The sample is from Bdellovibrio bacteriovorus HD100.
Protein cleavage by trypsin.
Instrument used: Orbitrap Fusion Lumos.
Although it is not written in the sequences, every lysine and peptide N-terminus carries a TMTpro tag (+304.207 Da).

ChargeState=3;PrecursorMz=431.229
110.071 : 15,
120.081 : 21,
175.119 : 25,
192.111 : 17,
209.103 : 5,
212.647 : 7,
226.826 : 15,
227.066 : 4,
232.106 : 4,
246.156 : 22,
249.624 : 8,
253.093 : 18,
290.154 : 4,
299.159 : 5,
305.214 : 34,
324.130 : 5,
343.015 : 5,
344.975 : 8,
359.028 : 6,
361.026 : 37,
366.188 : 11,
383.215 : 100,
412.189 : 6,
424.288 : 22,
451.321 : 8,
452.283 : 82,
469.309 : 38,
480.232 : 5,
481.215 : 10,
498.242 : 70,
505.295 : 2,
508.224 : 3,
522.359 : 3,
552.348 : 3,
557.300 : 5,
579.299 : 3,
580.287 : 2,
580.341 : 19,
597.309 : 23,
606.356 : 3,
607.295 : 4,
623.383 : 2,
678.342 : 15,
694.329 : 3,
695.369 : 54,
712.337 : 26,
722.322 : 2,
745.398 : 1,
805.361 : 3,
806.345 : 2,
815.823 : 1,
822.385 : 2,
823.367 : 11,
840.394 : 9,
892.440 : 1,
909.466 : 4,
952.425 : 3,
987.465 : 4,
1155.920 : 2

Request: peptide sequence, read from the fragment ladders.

For precursor m/z 431.229 and charge 3+: neutral mass 1290.665 Da.

The y-ion series, read from the C-terminus, with a start of 19.018 (water plus a proton):
y1 175.119: +156.101 = R
y2 246.156: +71.037 = A
y3 383.215: +137.059 = H
y4 498.242: +115.027 = D
y5 597.309: +99.067 = V
y6 712.337: +115.028 = D
y7 840.394: +128.057 = Q
Last y -> MH+ (whole peptide): 451.28 = F with the terminal +304.21

We read the b series from the N-terminus, starting from a proton (1.007):
b1 452.283: +451.276 = F with the terminal +304.21
b2 580.341: +128.058 = Q
b3 695.369: +115.028 = D
b5 909.466: +214.097 = a mass that would fit D + V
How far from the last b ion to MH+ minus water? 364.20 = a gap (residues unknown)

Matched to FQDVDHAR, 1290.664 Da calc.

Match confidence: very high, 99%
Peak labels: 110.07 is imm(H) | 120.08 is imm(F) | 175.12 is y1 | 192.11 is y3^2 | 209.10 is int HA | 246.16 is y2 | 249.62 is y4^2 | 253.09 is int DH | 290.15 is y5-H2O^2 | 299.16 is y5^2 | 305.21 is intact tag | 324.13 is int DHA | 366.19 is y3-NH3 | 383.22 is y3 | 412.19 is y7-NH3^2 | 424.29 is a1 | 452.28 is b1 | 480.23 is y4-H2O | 481.22 is y4-NH3 | 498.24 is y4 | 552.35 is a2 | 579.30 is y5-H2O | 580.29 is y5-NH3 | 580.34 is b2 | 597.31 is y5 | 678.34 is b3-NH3 | 694.33 is y6-H2O | 695.37 is b3 | 712.34 is y6 | 822.39 is y7-H2O | 823.37 is y7-NH3 | 840.39 is y7 | 892.44 is b5-NH3 | 909.47 is b5